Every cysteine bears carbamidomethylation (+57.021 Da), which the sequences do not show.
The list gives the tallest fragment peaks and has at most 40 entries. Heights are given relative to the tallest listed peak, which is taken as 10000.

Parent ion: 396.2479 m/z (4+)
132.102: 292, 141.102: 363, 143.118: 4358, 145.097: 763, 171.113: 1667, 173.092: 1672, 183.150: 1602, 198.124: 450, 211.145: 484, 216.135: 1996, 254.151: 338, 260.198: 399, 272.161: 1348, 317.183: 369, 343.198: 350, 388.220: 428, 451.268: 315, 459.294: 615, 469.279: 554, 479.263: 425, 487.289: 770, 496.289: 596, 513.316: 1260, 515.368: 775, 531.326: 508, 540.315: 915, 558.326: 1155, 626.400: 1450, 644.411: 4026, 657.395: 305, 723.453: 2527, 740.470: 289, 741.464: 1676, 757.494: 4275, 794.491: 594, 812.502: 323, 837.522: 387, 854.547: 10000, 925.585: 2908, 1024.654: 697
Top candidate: AVSKTAVAPIERVKL, probability 99%
Mods: none; Elemental formula: C71H128N20O20; Calculated mass: 1580.9614 Da; Peptide ends: one end was not made by the enzyme; Stretches of unproven order: A1-V2, S3-T5, R12-V13
Assignments: 132.10 y1 | 260.20 y2 | 515.37 y4 | 644.41 y5 | 757.49 y6 | 854.55 y7 | 925.59 y8 | 1024.65 y9 | 171.11 b2 | 487.29 b5 | 558.33 b6 | 657.40 b7 | 626.40 y5-H2O | 740.47 y6-NH3 | 837.52 y7-NH3 | 469.28 b5-H2O | 540.32 b6-H2O | 143.12 a2 | 459.29 a5 | 145.10 int TA-CO | 173.09 int TA | 183.15 int PI-CO | 198.12 int SK-H2O | 211.15 int PI | 216.14 int SK | 254.15 int TAV-H2O | 272.16 int TAV | 317.18 int SKT | 343.20 int TAVA | 388.22 int SKTA | 496.29 int PIER | 513.32 int ERVK | 723.45 int PIERVK

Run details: Source species: Caenorhabditis elegans. Digestion protease: chymotrypsin.